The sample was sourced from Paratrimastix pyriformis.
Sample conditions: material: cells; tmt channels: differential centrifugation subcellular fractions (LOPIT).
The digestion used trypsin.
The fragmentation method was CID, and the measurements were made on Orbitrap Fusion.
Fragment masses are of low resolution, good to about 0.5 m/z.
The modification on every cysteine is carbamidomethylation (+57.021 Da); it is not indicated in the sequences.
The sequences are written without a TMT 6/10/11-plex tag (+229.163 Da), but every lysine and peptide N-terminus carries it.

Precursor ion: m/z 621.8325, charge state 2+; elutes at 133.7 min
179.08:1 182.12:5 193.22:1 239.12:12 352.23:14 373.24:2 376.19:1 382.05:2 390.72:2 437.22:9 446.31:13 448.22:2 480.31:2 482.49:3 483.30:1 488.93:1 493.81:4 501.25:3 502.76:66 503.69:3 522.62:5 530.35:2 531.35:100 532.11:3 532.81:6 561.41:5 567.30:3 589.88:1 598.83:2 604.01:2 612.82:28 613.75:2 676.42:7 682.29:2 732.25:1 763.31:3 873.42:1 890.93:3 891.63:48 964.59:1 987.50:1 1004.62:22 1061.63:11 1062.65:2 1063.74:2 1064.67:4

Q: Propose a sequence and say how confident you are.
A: {"AFLDSQLGY": "99%"}

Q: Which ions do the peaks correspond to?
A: y1 at 182.12, y2 at 239.12, y3 at 352.23, y4 at 480.31, y5 at 567.30, b3 at 561.41, b4 at 676.42, b5 at 763.31, b6 at 891.63, b7 at 1004.62, b8 at 1061.63, precursor-H2O++ at 612.82, b8 iso1 at 1062.65

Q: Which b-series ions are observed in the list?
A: b3, b4, b5, b6, b7 and b8.

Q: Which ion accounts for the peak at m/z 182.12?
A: The peak at m/z 182.12 comes from y1, that is, the last residue (Y), charge 1+.

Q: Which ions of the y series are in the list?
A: y1, y2, y3, y4 and y5.

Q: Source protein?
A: YgeY family selenium metabolism-linked hydrolase (PAPYR_7431, A0ABQ8UGZ3), residues 140 to 148.